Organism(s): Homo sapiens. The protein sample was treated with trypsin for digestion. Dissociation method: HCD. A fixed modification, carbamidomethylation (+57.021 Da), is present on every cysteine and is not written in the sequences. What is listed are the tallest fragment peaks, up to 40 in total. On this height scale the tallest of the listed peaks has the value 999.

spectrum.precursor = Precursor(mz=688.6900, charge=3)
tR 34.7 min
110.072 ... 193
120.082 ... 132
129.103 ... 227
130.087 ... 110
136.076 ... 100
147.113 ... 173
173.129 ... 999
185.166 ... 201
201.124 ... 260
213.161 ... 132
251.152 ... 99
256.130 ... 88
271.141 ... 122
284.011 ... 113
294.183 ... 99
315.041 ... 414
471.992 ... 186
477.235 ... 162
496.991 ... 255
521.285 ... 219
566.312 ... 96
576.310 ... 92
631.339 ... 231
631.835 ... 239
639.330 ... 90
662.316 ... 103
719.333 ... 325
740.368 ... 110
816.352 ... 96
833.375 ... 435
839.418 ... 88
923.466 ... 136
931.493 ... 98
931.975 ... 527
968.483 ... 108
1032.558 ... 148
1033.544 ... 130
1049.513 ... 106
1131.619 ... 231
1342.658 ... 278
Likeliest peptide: SLGNVIHPDVVVNGGQDQSK isolated at M+1
Estimated probability: 0.90
Next best: n/a
PTMs: none | Formula: C87H143N27O31 | Matched intensity: 65% | Bonds covered: 10 of 19 | Protein match: Isoleucine--tRNA ligase, mitochondrial (IARS2, Q9NSE4) | Location: 668-687 | Protein's organism: Homo sapiens | Observed mass: 2063.048 Da (M+1 peak)
Assigned peaks: 147.113 y1, 477.235 y4, 662.316 y6, 719.333 y7, 833.375 y8, 1342.658 y13, 740.368 y14 2+, 931.975 y18 2+, 201.124 b2, 1032.558 b10, 1131.619 b11, 566.312 b11 2+, 129.103 y1-H2O, 130.087 y1-NH3, 816.352 y8-NH3, 923.466 y18-NH3 2+, 173.129 a2, 185.166 internal VI-CO, 213.161 internal VI, 251.152 internal IH, 271.141 internal GNV, 110.072 immonium H